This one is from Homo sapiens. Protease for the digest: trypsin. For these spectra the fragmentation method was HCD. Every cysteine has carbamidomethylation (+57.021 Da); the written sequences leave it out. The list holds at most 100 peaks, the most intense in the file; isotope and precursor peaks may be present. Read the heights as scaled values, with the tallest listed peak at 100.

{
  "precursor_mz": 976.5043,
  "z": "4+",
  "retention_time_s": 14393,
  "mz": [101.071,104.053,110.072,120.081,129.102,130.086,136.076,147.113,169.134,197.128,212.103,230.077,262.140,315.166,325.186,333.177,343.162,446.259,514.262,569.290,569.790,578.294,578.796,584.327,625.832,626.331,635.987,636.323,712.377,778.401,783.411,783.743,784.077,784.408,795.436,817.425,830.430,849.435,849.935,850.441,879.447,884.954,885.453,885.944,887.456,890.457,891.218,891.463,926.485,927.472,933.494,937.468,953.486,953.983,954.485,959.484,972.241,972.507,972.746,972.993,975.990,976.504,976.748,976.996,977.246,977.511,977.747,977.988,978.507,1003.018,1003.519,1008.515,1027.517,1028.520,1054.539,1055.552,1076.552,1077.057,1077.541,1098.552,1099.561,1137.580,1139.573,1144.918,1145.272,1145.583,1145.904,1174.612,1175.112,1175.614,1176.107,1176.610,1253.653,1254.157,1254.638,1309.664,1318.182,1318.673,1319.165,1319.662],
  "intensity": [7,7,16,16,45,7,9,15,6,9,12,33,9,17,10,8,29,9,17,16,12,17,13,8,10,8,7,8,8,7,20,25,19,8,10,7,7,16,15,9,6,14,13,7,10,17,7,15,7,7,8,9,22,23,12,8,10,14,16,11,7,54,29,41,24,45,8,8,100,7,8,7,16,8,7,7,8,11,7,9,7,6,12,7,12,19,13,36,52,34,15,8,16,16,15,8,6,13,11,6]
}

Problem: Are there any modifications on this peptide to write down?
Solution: Yes, it has carbamylation on the N-terminus.

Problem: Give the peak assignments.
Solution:
101.07 Imm-Q
104.05 Imm-M
110.07 Imm-H
120.08 Imm-F
129.10 y1-H2O
130.09 y1-NH3
147.11 y1
169.13 internal PV-CO
197.13 internal PV
212.10 internal PN
230.08 b2
262.14 y2
315.17 a3
325.19 internal PNL
333.18 y3
343.16 b3
446.26 y4
514.26 y10^2+
569.29 b10-H2O^2+
569.79 b10-H2O^2+ M+1
578.29 b10^2+
578.80 b10^2+ M+1
625.83 b11-H2O^2+
626.33 b11-H2O^2+ M+1
635.99 y19^3+
636.32 y19^3+ M+1
712.38 b19^3+
783.41 y23^3+
783.74 y23^3+ M+1
784.08 y23^3+ M+2
784.41 y23^3+ M+3
795.44 b7
849.44 y17^2+
849.94 y17^2+ M+1
850.44 y17^2+ M+2
884.95 y18^2+
885.45 y18^2+ M+1
890.46 y9
891.46 y9 M+1
926.49 b8
953.49 y19^2+
953.98 y19^2+ M+1
954.49 y19^2+ M+2
972.24 precursor-NH3^4+
976.50 precursor^4+
976.75 precursor^4+ M+1
977.00 precursor^4+ M+2
977.25 precursor^4+ M+3
1003.02 y20^2+
1003.52 y20^2+ M+1
1027.52 y10
1028.52 y10 M+1
1054.54 b9
1076.55 y21^2+
1077.06 y21^2+ M+1
1098.55 y11
1099.56 y11 M+1
1137.58 b10-H2O
1144.92 y33^3+
1174.61 y23^2+
1175.11 y23^2+ M+1
1175.61 y23^2+ M+2
1176.11 y23^2+ M+3
1253.65 y25^2+
1254.16 y25^2+ M+1
1309.66 y26-NH3^2+

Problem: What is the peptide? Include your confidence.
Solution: (carb)-DAIKPNLMQTLEGTPVFVHAGPFANIAHGNSSVLADK, 0.99

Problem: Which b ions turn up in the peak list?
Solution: b2, b3, b7, b8, b9, b10 and b19.

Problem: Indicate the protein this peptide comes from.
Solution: Monofunctional C1-tetrahydrofolate synthase, mitochondrial (MTHFD1L, Q6UB35), residues 660 to 696.

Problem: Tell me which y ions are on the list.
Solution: y1, y2, y3, y4, y9, y10, y11, y17, y18, y19, y20, y21, y23, y25 and y33.